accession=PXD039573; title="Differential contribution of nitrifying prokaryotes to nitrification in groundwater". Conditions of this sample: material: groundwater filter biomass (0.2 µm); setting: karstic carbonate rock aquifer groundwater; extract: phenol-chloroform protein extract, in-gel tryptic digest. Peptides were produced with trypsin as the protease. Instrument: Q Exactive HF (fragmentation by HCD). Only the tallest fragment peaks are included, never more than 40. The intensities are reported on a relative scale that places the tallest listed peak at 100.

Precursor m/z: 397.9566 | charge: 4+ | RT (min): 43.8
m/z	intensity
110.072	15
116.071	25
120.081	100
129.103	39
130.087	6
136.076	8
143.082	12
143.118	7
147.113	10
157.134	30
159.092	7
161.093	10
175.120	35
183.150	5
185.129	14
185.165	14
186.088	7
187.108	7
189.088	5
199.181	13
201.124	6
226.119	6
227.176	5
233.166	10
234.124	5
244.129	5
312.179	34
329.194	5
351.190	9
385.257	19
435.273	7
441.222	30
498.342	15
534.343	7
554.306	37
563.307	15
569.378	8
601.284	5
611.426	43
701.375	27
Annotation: 120.081 imm F | 554.306 y4 | 175.120 y1 | 312.179 y2 | 441.222 y3 | 701.375 y5 | 110.072 imm H | 161.093 a2 | 351.190 y5 2+ | 189.088 b2 | 244.129 int(DK)
Suggested sequence: STDKLEDVFLEHR
How sure: 99%
PTMs: none; Molecular formula: C69H109N19O24; Calculated monoisotopic mass: 1587.7893 Da; Precursor error: +5.0 ppm; Explained intensity: 46%; Cleavages seen: 6 of 12; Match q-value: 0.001; Measured neutral mass: 1587.797 Da